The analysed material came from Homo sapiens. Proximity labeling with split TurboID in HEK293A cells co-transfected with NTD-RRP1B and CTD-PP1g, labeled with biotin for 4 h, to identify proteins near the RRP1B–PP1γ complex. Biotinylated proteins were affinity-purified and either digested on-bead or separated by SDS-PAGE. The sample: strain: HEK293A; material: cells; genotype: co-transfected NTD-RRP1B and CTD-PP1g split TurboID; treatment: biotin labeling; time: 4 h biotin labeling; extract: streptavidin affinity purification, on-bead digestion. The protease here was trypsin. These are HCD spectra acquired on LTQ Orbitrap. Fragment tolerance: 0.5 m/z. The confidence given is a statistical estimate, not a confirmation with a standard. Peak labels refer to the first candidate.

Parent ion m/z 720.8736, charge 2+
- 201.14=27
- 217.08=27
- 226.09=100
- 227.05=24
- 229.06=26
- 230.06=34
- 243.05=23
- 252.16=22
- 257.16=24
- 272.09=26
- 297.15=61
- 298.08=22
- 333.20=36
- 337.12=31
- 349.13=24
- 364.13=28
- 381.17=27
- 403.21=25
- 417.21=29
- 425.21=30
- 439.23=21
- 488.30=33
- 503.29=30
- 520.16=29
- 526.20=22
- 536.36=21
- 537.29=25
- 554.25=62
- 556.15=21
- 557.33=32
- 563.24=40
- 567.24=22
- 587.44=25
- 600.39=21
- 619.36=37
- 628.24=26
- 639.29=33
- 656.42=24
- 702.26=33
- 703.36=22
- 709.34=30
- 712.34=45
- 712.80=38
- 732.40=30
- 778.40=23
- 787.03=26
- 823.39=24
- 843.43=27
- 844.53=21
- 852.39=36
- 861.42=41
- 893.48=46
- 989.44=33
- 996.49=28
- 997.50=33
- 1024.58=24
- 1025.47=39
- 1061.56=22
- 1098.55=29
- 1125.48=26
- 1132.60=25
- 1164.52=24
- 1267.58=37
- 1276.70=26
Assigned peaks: 417.21 -> y3 | 619.36 -> y5 | 732.40 -> y6 | 861.42 -> y7 | 989.44 -> y8 | 381.17 -> b3 | 709.34 -> b6 | 893.48 -> b8 | 1024.58 -> b9 | 272.09 -> y2-NH3 | 843.43 -> y7-H2O | 364.13 -> b3-NH3 | 563.24 -> b5-NH3 | 996.49 -> a9 | 712.34 -> p-H2O++
Top candidate: [-17.0265]-QLRAQEIAMQNR (confident)
PTMs: cyclisation to pyroglutamate on the N-terminus; Molecular formula: C59H101N21O19S; Precursor mass error: +1.6 ppm; Explained intensity: 25%; Backbone bonds with an ion: 7 of 11; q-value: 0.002; Protein: Methylcrotonoyl-CoA carboxylase beta chain, mitochondrial (MCCC2, Q9HCC0); Protein positions: 153-164; Neutral mass: 1439.733 Da; Order taken from the database: Q1-R3, Q10-R12